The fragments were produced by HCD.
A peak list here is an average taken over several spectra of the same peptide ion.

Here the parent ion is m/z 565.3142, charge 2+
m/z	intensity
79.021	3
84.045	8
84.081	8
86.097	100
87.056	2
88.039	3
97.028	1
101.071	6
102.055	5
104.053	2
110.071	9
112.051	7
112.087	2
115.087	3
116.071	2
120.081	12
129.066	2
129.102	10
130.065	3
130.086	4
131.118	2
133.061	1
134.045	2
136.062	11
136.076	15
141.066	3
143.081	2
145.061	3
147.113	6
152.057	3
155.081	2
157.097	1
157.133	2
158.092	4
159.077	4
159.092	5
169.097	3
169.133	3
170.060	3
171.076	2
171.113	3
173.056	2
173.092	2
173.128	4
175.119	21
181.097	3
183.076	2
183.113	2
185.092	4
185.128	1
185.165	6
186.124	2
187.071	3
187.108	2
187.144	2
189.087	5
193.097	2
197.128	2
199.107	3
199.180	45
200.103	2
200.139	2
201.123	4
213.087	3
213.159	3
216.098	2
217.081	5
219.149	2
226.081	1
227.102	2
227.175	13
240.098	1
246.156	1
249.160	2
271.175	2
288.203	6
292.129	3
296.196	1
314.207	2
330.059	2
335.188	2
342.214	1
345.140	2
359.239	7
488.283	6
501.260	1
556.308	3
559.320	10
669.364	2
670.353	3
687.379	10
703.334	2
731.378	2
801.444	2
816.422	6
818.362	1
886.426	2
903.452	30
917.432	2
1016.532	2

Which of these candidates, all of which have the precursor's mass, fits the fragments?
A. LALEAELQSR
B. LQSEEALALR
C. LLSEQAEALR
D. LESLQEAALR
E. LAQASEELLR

C. Per candidate, the matched b and y ions number 3 for A, 5 for B, 11 for C, 6 for D and 4 for E.

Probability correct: 0.99
Peak labels: [(86.097, "L/I immonium"), (199.180, "a2"), (903.452, "y8"), (175.119, "y1"), (227.175, "b2"), (559.320, "y5"), (687.379, "y6"), (84.045, "E-H2O immonium"), (359.239, "y3"), (488.283, "y4"), (101.071, "Q immonium"), (816.422, "y7"), (288.203, "y2"), (102.055, "E immonium"), (217.081, "internal SE"), (189.087, "internal SE-CO"), (201.123, "internal LS"), (158.092, "y1-NH3"), (173.128, "internal LS-CO"), (670.353, "y6-NH3"), (556.308, "parent-H2O++"), (345.140, "internal SEQ"), (1016.532, "y9"), (157.133, "internal AL-CO"), (183.113, "internal LS-H2O"), (200.103, "internal QA"), (335.188, "y6-H2O++"), (271.175, "y2-NH3"), (314.207, "b3"), (112.087, "R-NH3 immonium"), (886.426, "y8-NH3"), (669.364, "y6-H2O"), (342.214, "y3-NH3"), (296.196, "b3-H2O"), (185.128, "internal AL")]